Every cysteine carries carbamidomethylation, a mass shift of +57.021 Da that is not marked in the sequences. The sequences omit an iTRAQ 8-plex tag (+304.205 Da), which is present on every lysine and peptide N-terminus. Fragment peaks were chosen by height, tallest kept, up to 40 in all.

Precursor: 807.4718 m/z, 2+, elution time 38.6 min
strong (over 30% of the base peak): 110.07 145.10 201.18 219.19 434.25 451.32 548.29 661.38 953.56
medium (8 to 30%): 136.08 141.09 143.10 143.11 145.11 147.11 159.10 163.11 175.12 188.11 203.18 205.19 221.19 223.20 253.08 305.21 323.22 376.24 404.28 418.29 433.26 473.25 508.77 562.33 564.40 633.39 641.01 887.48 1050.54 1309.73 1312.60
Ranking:
- ENLPEYLK: very strong, 99%
Modifications: only the fixed ones | Molecular formula: C60[13C]14H120N16[15N]2O21 | Theoretical neutral mass: 1612.9286 Da | Error: +0.3 ppm | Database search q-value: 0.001 | Protein: Smoothelin domain-containing protein (C7M84_000069, A0A3R7PSG3) | Neutral mass: 1612.929 Da
Fragment ions:
  451.32 y1 +K
  564.40 y2 +L
  953.56 y5 +PEY
  434.25 b1 +E
  548.29 b2 +N
  661.38 b3 +L
  887.48 b5 +PE
  1050.54 b6 +Y
  633.39 a3
  136.08 imm(Y)

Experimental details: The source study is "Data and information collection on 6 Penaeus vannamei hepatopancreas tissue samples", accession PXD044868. Species of origin: Penaeus vannamei. Conditions of this sample: material: hepatopancreas; treatment: white spot syndrome virus infection; time: 12 h post infection. Digest: trypsin. What were the spectra measured on? Q Exactive HF.